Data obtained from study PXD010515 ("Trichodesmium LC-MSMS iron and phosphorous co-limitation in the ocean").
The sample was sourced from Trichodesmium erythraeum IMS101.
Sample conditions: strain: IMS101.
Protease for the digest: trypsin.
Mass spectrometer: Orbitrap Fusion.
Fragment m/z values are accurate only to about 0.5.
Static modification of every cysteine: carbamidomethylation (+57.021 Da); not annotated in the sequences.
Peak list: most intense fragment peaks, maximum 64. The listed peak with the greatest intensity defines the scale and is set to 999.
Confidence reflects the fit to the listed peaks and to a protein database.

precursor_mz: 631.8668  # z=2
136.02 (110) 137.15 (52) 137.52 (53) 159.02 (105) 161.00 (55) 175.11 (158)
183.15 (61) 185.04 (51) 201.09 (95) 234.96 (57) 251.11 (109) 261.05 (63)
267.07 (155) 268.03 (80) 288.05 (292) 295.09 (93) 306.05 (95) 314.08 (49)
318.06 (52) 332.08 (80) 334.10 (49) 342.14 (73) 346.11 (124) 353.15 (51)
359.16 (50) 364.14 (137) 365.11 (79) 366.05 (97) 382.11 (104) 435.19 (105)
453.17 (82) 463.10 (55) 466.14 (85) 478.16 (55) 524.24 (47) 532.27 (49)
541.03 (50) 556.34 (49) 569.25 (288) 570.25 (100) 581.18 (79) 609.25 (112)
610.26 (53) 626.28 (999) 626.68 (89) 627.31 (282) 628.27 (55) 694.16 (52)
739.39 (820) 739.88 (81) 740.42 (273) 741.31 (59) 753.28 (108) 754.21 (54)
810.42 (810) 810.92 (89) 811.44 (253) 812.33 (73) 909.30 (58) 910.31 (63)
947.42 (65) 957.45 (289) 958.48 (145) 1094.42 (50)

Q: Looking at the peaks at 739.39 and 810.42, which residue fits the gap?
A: Taking the difference yields 71.03, in agreement with alanine (A), residue mass 71.04.

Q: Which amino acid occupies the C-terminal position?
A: R, that is, arginine.

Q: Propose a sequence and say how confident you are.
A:
1) ASFFAIGPILAR | secure

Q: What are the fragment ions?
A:
| m/z | ion |
|---|---|
| 175.11 | y(1) |
| 359.16 | y(3) |
| 569.25 | y(5) |
| 626.28 | y(6) |
| 739.39 | y(7) |
| 810.42 | y(8) |
| 957.45 | y(9) |
| 159.02 | b(2) |
| 306.05 | b(3) |
| 453.17 | b(4) |
| 524.24 | b(5) |
| 694.16 | b(7) |
| 342.14 | y(3)-NH3 |
| 288.05 | b(3)-H2O |
| 435.19 | b(4)-H2O |
| 609.25 | y(6)-NH3 or a(6) |
| 570.25 | y(5)+i |
| 958.48 | y(9)+i |

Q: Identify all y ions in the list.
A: y1, y3, y5, y6, y7, y8 and y9.

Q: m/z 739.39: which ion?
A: m/z 739.39 is identified as y(7), representing the last 7 residues (IGPILAR), charge 1+.

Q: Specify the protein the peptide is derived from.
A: UDP-N-acetylglucosamine 1-carboxyvinyltransferase (murA, Q10ZM1), residues 123 to 134.

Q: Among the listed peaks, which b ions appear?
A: b2, b3, b4, b5 and b7.